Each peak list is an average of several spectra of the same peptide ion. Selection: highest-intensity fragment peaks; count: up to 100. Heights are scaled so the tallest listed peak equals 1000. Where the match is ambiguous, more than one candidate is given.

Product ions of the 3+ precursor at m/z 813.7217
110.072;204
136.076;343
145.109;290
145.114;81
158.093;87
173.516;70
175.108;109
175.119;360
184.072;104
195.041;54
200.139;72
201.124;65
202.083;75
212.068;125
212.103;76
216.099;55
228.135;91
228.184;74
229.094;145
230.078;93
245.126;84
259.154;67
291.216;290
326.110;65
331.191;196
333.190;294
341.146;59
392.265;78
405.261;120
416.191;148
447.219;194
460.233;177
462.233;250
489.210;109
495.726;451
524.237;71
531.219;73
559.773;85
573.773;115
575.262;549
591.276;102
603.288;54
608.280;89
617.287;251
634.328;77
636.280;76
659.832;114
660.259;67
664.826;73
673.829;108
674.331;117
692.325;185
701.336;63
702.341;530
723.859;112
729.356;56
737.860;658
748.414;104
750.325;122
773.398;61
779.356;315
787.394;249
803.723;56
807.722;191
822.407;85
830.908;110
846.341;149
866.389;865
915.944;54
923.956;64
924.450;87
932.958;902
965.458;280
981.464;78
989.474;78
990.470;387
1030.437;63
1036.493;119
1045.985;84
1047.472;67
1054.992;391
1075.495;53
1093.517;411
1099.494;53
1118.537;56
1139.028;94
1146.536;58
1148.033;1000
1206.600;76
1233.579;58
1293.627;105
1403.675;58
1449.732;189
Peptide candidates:
* (itraq4)-WEDGSRDGVSLGAVSSTEEASR - 99%
Elemental formula: C97[13C]3H159N30[15N]O40
Theoretical neutral mass: 2438.1432 Da
Explained intensity: 64%
Backbone bonds with an ion: 17 of 21
Stretches of unproven order: G4-D7, A20-S21
Matched peaks: 145.109 -> cleaved tag | 158.093 -> y1-17 | 175.119 -> y1 | 201.124 -> int. SL | 228.135 -> int. GAV | 245.126 -> y2-17 | 331.191 -> b1 | 333.190 -> y3 | 416.191 -> int. DGSR | 460.233 -> b2 | 462.233 -> y4 | 495.726 -> b7^2 | 524.237 -> b8^2 | 573.773 -> b9^2 | 575.262 -> b3 | 591.276 -> y5 | 608.280 -> b10-18^2 | 617.287 -> b10^2 | 664.826 -> b11-18^2 | 673.829 -> b11^2 | 674.331 -> b11^2 isotope | 692.325 -> y6 | 702.341 -> b12^2 | 737.860 -> b13^2 | 779.356 -> y7 | 787.394 -> b14^2 | 807.722 -> precursor-18^3 | 830.908 -> b15^2 | 866.389 -> y8 | 915.944 -> b17-18^2 | 923.956 -> y19-18^2 | 924.450 -> y19-17^2 | 932.958 -> y19^2 | 965.458 -> y9 | 981.464 -> y20-18^2 | 989.474 -> b18^2 | 1030.437 -> b8-17 | 1036.493 -> y10 | 1045.985 -> y21-18^2 | 1047.472 -> b8 | 1054.992 -> y21^2 | 1093.517 -> y11 | 1118.537 -> a9 | 1146.536 -> b9 | 1206.600 -> y12 | 1293.627 -> y13 | 1403.675 -> b12 | 1449.732 -> y15

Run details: Sample organism: Plasmodium falciparum. Fragmentation by HCD.